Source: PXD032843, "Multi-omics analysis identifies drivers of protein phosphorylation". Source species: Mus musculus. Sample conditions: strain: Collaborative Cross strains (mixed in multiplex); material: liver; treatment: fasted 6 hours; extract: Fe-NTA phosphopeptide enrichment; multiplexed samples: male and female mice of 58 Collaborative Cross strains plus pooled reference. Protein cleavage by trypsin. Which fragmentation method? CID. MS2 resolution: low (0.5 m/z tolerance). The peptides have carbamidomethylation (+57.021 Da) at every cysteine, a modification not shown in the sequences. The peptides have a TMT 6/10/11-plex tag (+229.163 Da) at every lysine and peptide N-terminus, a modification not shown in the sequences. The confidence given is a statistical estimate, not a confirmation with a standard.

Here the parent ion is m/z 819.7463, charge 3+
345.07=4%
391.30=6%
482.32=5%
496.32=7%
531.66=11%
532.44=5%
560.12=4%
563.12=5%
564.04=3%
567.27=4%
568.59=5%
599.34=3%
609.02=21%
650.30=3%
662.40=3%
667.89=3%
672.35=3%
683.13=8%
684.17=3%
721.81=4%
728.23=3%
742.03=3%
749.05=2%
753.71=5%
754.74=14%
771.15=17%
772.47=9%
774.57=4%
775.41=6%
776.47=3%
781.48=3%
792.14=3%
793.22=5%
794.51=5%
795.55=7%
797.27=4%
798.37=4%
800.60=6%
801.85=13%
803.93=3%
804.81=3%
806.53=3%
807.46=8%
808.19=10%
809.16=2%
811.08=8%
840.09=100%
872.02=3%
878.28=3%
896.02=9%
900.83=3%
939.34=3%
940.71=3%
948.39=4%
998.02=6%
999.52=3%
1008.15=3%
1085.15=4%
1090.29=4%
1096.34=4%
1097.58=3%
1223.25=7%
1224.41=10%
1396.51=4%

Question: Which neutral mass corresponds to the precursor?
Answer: Taking the proton mass 1.00728 off the m/z and then multiplying by 3 gives 2456.217 Da.

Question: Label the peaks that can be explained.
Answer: 345.07 b1, 531.66 b7 2+, 609.02 b9-H2O 2+, 667.89 b11-H3PO4 2+, 840.09 b13 2+, 1008.15 y19-H3PO4 2+

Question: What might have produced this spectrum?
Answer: DLRS(ph)PLAATPTFVTDSETAR
How sure: firm, 98%

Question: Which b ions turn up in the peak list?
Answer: b1, b7 and b13.

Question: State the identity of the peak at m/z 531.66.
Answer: m/z 531.66 is b7 2+: the first 7 residues (DLRSPLA), charge 2+.

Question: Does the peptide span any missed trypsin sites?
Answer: Total missed: 1 (after R3).